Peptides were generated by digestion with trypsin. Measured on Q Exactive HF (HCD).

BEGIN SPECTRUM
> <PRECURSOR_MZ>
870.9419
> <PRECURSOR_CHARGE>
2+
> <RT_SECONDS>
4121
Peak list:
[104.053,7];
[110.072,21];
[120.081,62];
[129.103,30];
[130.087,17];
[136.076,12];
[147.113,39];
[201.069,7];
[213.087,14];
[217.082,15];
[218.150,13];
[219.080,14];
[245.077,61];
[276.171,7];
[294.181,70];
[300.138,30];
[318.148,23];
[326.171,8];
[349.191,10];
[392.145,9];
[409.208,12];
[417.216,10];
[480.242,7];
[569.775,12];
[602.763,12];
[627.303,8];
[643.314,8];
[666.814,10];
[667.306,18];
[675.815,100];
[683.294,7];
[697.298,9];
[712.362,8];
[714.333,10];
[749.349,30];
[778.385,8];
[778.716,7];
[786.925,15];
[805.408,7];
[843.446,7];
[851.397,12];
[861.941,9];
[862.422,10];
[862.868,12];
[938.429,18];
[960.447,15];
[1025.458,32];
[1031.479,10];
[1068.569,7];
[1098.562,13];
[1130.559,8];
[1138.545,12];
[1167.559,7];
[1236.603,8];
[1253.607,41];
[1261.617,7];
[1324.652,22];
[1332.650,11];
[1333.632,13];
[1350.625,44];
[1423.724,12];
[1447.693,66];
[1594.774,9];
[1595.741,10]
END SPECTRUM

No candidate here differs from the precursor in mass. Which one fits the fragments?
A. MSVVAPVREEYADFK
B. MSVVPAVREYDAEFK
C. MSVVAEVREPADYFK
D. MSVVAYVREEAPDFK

Answer: A
How many b and y ions does each candidate match? 19 for A, 11 for B, 15 for C and 15 for D.

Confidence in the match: 90%
Peak assignments: 294.181 is y2, 1447.693 is b13, 120.081 is Imm-F, 1253.607 is y10, 147.113 is y1, 129.103 is y1-18, 300.138 is b3-18, 318.148 is b3, 1324.652 is y11, 130.087 is y1-17, 219.080 is b2, 1098.562 is b10, 136.076 is Imm-Y, 1423.724 is y12, 409.208 is y3, 569.775 is y9-18^2, 1138.545 is y9-18, 1332.650 is b12, 417.216 is b4, 862.422 is precursor-17^2, 1594.774 is b14, 861.941 is precursor-18^2, 627.303 is y10^2, 643.314 is y5, 712.362 is y12^2, 1236.603 is y10-17, 805.408 is y14^2, 276.171 is y2-18, 104.053 is Imm-M, 480.242 is y4, 201.069 is b2-18, 1261.617 is b11